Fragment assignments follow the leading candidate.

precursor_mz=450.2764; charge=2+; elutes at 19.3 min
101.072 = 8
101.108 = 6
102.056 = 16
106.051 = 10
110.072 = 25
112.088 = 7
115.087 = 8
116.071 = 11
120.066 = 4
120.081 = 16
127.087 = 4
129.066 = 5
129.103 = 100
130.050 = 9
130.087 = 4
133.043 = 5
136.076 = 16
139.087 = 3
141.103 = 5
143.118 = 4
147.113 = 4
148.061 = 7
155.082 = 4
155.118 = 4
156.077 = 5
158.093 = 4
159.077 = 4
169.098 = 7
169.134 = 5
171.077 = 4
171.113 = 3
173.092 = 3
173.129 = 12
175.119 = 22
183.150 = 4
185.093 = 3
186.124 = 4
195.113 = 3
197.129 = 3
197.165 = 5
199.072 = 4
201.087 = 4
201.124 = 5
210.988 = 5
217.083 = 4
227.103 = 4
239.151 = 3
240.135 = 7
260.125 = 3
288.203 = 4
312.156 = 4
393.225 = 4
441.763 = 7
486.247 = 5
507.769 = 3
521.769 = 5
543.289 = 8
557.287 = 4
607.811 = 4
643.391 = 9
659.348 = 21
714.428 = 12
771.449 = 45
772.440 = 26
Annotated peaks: 101.108 -> a1, 112.088 -> immonium R-NH3, 158.093 -> y1-NH3, 169.098 -> b2-NH3, 175.119 -> y1, 186.124 -> b2, 239.151 -> b3-H2O, 240.135 -> b3-NH3, 288.203 -> y2, 441.763 -> prec-NH3^2+, 643.391 -> y6, 714.428 -> y7, 771.449 -> y8
Interpretation: KGAGANILR (prob. 0.99)
Mods: none; Formula: C38H70N14O11; Mass error: +3.8 ppm; Matched intensity: 24%; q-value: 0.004; Specificity: one end was not made by the enzyme; Residues the ladder does not order: G4-I7

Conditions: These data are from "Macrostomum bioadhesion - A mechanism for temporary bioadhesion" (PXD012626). The sample was obtained from Macrostomum lignano. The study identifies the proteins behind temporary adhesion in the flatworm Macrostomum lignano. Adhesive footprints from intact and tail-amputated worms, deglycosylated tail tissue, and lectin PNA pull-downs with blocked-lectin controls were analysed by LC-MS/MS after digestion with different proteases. Sample details: strain: DV1; material: tail tissue; extract: deglycosylated. Digestion enzyme: Lys-N. Instrument: Q Exactive (fragmentation by HCD).